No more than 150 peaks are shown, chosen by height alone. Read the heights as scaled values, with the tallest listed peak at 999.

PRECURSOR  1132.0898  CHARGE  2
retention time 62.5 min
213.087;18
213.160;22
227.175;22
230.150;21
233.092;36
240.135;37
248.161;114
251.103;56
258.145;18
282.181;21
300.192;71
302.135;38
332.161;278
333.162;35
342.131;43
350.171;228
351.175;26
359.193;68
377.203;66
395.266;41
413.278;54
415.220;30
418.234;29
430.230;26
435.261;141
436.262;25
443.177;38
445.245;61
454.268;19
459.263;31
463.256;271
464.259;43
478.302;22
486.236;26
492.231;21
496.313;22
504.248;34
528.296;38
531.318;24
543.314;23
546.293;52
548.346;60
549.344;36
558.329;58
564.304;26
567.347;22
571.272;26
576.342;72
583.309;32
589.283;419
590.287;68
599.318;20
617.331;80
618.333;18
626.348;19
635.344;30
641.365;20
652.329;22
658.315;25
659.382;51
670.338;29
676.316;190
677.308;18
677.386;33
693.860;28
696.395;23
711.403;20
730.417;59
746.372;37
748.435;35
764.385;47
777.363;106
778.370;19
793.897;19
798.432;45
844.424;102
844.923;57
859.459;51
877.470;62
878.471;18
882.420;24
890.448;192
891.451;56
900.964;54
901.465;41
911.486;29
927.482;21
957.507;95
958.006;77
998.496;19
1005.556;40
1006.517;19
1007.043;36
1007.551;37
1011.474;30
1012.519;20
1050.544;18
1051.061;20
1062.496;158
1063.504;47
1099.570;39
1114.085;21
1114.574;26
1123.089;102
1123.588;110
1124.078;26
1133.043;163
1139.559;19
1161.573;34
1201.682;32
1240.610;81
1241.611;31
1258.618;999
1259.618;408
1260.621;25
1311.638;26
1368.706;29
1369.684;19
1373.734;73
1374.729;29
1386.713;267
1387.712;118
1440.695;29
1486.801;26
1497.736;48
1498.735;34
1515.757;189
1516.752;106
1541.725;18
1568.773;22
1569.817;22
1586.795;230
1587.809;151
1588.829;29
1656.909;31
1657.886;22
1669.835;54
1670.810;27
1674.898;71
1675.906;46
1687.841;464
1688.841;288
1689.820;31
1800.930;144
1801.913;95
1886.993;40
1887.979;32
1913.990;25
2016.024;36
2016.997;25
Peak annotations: 1258.618 is y12, 1687.841 is y16, 589.283 is y5, 1259.618 is y12 13C, 1688.841 is y16 13C, 332.161 is b3-H2O, 463.256 is b4, 1386.713 is y13, 1586.795 is y15, 350.171 is b3, 890.448 is y8, 676.316 is y6, 1515.757 is y14, 1062.496 is y10, 1587.809 is y15 13C, 1800.930 is y17, 435.261 is a4, 1387.712 is y13 13C, 248.161 is y2, 1123.588 is precursor-H2O^2 13C, 1516.752 is y14 13C, 777.363 is y7, 1123.089 is precursor-H2O^2, 844.424 is y16^2, 957.507 is y18^2, 1240.610 is y12-H2O, 958.006 is y18^2 13C, 1373.734 is b13, 576.342 is b5, 1674.898 is b16, 300.192 is int. SVL, 590.287 is y5 13C, 359.193 is y3-H2O, 377.203 is y3, 877.470 is b8, 445.245 is b4-H2O, 548.346 is a5, 730.417 is b7-H2O, 558.329 is b5-H2O, 844.923 is y16^2 13C, 891.451 is y8 13C, 251.103 is b2, 900.964 is y17^2, 1669.835 is y16-H2O, 413.278 is int. SVLI, 859.459 is b8-H2O, 659.382 is b6-H2O, 1497.736 is y14-H2O, 1063.504 is y10 13C, 1675.906 is b16 13C, 464.259 is b4 13C, 342.131 is int. PN(deam)E, 901.465 is y17^2 13C, 1886.993 is b18, 1005.556 is b9, 443.177 is int. PN(deam)ET, 302.135 is int. TAE, 1007.551 is y19^2 13C, 240.135 is int. EK-H2O, 1007.043 is y19^2, 2016.024 is b19, 233.092 is b2-H2O, 549.344 is a5 13C, 333.162 is b3-H2O 13C, 1161.573 is y11, 1498.735 is y14-H2O 13C, 677.386 is b6, 583.309 is int. PVGDLT, 1201.682 is b11, 1241.611 is y12-H2O 13C, 415.220 is int. ITAE, 1368.706 is y13-H2O, 1374.729 is b13 13C, 693.860 is y13^2, 1670.810 is y16-NH3, 351.175 is b3 13C, 430.230 is int. TAEK, 571.272 is y5-H2O, 1260.621 is y12 13C2, 436.262 is a4 13C, 227.175 is int. LI, 213.160 is int. VL, 1568.773 is y15-H2O, 282.181 is int. SVL-H2O, 492.231 is y4, 230.150 is y2-H2O, 1369.684 is y13-NH3, 454.268 is int. EKPV, 778.370 is y7 13C, 793.897 is y15^2, 213.087 is int. PN(deam), 878.471 is b8 13C, 258.145 is int. EK
Sequence: YSVLITAEKPVGDLTSPN(deam)ETK
Probability correct: 99%
Also possible: none in contention
PTMs: deamidation on N18
Theoretical neutral mass: 2262.1631 Da
Error: +0.9 ppm
Backbone bonds with an ion: 17 of 20
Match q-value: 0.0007
Precursor neutral mass: 2262.165 Da

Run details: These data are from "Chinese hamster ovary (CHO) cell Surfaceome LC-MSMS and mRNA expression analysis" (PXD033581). The material is from Cricetulus griseus. The study characterises the cell surface proteome (surfaceome) of Chinese hamster ovary (CHO) production cells by cell surface capture of N-glycoproteins, combined with mRNA expression data, to find growth and survival signaling receptors and ligands. It is a descriptive inventory without experimental groups. The protease here was trypsin. Measured on Q Exactive HF-X.